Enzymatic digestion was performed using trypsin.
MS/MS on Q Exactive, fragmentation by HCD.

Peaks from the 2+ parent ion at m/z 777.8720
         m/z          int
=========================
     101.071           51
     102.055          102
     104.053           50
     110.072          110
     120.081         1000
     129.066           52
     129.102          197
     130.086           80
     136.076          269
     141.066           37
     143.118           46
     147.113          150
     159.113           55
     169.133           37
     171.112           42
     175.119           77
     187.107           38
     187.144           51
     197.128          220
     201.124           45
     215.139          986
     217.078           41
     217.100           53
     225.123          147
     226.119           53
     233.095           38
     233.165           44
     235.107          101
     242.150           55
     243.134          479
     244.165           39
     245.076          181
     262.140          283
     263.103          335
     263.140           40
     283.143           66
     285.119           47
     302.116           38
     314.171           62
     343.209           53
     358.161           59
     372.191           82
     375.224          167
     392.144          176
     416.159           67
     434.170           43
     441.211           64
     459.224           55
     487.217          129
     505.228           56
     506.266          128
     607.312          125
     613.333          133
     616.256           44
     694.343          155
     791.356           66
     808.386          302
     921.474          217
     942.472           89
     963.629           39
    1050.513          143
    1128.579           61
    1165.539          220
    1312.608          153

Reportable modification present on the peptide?
No modification to report.

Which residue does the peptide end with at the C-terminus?
Lysine, K.

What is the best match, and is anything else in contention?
{"ELFDELNSTMIDK": "99%"}

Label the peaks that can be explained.
102.06	a1+
104.05	imm(M)
120.08	imm(F)
129.10	y1-H2O+
130.09	y1-NH3+
147.11	y1+
215.14	a2+
225.12	b2-H2O+
233.10	internal TM
235.11	internal FD-CO
243.13	b2+
245.08	internal DE
262.14	y2+
263.10	internal FD
358.16	internal DEL
372.19	b3-H2O+
375.22	y3+
392.14	internal FDE
434.17	internal NSTM
487.22	b4-H2O+
505.23	b4+
506.27	y4+
607.31	y5+
616.26	b5-H2O+
694.34	y6+
791.36	y7-NH3+
808.39	y7+
921.47	y8+
1050.51	y9+
1165.54	y10+
1312.61	y11+